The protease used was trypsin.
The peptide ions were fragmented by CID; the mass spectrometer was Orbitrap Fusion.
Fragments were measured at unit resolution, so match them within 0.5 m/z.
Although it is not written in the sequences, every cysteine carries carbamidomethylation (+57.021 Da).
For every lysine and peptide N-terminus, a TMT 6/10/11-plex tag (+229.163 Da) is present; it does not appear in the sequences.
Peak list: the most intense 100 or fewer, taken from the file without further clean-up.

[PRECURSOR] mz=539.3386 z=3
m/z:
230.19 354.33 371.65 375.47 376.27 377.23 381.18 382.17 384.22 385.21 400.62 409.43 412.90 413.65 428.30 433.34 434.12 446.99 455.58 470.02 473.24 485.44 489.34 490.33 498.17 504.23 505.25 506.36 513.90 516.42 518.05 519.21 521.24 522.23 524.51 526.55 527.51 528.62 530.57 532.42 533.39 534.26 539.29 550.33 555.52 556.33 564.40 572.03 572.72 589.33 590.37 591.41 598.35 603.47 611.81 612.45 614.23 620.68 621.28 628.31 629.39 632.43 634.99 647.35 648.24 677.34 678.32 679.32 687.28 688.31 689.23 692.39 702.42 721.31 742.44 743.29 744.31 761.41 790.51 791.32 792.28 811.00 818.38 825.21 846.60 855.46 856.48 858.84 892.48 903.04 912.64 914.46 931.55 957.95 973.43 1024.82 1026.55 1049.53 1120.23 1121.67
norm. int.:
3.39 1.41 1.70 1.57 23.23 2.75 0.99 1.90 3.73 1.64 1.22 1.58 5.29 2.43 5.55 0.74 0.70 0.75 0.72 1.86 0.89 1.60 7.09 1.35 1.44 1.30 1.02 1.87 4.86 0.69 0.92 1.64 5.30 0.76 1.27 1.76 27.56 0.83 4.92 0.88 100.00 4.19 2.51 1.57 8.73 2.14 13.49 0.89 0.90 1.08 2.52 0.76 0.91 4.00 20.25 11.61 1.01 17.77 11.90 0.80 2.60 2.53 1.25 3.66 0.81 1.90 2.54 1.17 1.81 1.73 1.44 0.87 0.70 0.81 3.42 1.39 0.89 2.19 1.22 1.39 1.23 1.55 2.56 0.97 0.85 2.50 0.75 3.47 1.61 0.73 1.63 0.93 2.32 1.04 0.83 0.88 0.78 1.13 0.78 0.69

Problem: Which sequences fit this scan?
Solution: QSALLINGTLK (prob. 90%)

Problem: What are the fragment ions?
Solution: 376.27 (y1) | 377.23 (y1 isotope) | 489.34 (y2) | 490.33 (y2 isotope) | 513.90 (b8++) | 533.39 (parent-H2O+++) | 555.52 (b9-H2O++) | 564.40 (b9++) | 590.37 (y3) | 591.41 (y3 isotope) | 611.81 (b10-H2O++) | 620.68 (b10++ or y10-H2O++) | 647.35 (y4) | 648.24 (y4 isotope) | 742.44 (b5) | 743.29 (b5 isotope) | 761.41 (y5) | 855.46 (b6) | 856.48 (b6 isotope)

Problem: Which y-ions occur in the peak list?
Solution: y1, y2, y3, y4 and y5.